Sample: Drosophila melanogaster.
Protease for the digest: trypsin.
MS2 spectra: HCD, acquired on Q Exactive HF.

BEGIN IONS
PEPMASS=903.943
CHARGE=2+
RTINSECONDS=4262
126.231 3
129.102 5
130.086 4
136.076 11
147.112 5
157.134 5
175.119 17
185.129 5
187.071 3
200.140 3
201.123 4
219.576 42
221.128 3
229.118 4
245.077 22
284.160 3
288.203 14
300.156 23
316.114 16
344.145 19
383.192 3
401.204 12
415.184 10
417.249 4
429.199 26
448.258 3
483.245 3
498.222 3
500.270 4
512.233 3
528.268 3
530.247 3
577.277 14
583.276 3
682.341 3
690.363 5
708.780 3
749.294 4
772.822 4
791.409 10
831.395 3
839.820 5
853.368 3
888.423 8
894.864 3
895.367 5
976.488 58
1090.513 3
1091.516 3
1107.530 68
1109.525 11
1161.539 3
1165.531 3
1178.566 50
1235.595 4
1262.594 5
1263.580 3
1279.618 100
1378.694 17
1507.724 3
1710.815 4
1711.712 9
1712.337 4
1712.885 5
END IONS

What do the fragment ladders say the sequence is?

Precursor: m/z 903.943; charge: 2+; neutral mass: 1805.871 Da.

Reading the y ions from the C-terminus, with water plus a proton (19.018) as the start:
y1 175.119: +156.101 = R
y2 288.203: +113.084 = L/I
y3 417.249: +129.046 = E
y4 577.277: +160.028 = C(+57.02)
y5 690.363: +113.086 = L/I
y6 791.409: +101.046 = T
y8 976.488: +185.079 = a gap consistent with A + N, or G + Q
y9 1107.530: +131.042 = M
y10 1178.566: +71.036 = A
y11 1279.618: +101.052 = T
y12 1378.694: +99.076 = V
y13 1507.724: +129.030 = E
Intact peptide (MH+) less the final y ion: 299.15 = a gap consistent with L/I + W

The b-ion series, read from the N-terminus, with a start of 1.007 (one proton):
b2 185.129: +184.122 = a gap consistent with A + L/I
b3 300.156: +115.027 = D
b4 429.199: +129.043 = E
b5 528.268: +99.069 = V
b(n) 831.395: +303.127 = a gap consistent with M(+15.99) + R

Combined: [gap 184.122]DEVTAM[gap 185.079]TLC[Carbamidomethyl]ELR. These steps give only the mass of each gap. L is written for L/I.

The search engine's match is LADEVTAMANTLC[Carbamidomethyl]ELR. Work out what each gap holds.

The gap of 184.122 is LA, calculated 184.121.
The gap of 185.079 is AN, calculated 185.080.
Calculated mass 1805.865 Da; observed 1805.871 Da.

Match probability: 0.99
Interpreted peaks:
157.134	a2
175.119	y1
185.129	b2
187.071	int. AD
201.123	int. VT
229.118	int. EV
245.077	int. DE
288.203	y2
300.156	b3
316.114	int. ADE
344.145	int. DEV
401.204	a4
415.184	int. ADEV
417.249	y3
429.199	b4
500.270	a5
528.268	b5
577.277	y4
682.341	b7-H2O
690.363	y5
791.409	y6
831.395	b8
888.423	y7-NH3
976.488	y8
1090.513	y9-NH3
1091.516	y9-NH3 M+1
1107.530	y9
1161.539	y10-NH3
1178.566	y10
1262.594	y11-NH3
1279.618	y11
1378.694	y12
1507.724	y13